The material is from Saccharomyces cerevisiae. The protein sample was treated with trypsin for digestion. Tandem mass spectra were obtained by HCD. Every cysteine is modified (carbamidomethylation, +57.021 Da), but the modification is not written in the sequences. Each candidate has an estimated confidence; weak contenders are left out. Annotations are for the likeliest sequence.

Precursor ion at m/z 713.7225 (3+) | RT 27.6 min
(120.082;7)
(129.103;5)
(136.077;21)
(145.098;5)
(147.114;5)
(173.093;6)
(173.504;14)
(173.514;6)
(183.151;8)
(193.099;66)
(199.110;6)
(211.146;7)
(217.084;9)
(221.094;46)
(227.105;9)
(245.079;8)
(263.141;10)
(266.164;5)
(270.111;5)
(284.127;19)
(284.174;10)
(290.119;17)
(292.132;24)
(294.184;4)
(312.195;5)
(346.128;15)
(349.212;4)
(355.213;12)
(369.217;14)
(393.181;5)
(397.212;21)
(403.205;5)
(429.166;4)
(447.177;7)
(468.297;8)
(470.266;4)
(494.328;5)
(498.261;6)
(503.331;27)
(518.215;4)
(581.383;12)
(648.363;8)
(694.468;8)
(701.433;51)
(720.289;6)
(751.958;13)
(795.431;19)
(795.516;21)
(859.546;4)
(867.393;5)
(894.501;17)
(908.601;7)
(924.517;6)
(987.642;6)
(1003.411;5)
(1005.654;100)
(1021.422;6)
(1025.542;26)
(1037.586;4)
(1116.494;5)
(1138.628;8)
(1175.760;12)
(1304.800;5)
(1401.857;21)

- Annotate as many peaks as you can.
  147.114 y1 +K | 284.174 y2 +H | 355.213 y3 +A | 468.297 y4 +L | 581.383 y5 +L | 694.468 y6 +I | 795.516 y7 +T | 908.601 y8 +L | 1005.654 y9 +P | 503.331 y9++ | 1175.760 y11 +GL | 1304.800 y12 +E | 1401.857 y13 +P | 701.433 y13++ | 751.958 y14++ +T | 924.517 y17++ +TDE | 221.094 b2 +GY | 292.132 b3 +A | 393.181 b4 +T | 1021.422 b10 | 129.103 y1-H2O | 266.164 y2-H2O | 987.642 y9-H2O | 494.328 y9-H2O++ | 720.289 b7-H2O | 1003.411 b10-H2O | 1116.494 b11-H2O | 193.099 a2 | 145.098 int(AT-CO) | 173.093 int(AT) | 183.151 int(LP-CO) | 199.110 int(TP) | 211.146 int(LP) | 217.084 int(TD) | 227.105 int(PE) | 245.079 int(DE) | 284.127 int(PEG) | 294.184 int(PLT-H2O) | 312.195 int(PLT) | 346.128 int(TDE) | 397.212 int(PEGL) | 447.177 int(TDET) | 136.077 immonium Y

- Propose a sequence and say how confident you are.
  GYATDETPEGLPLTILLAHK (99%)

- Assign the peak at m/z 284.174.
  Peak m/z 284.174 -> y2: the last 2 residues (HK), charge 1+.

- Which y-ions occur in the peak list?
  y1, y2, y3, y4, y5, y6, y7, y8, y9, y11, y12, y13, y14 and y17.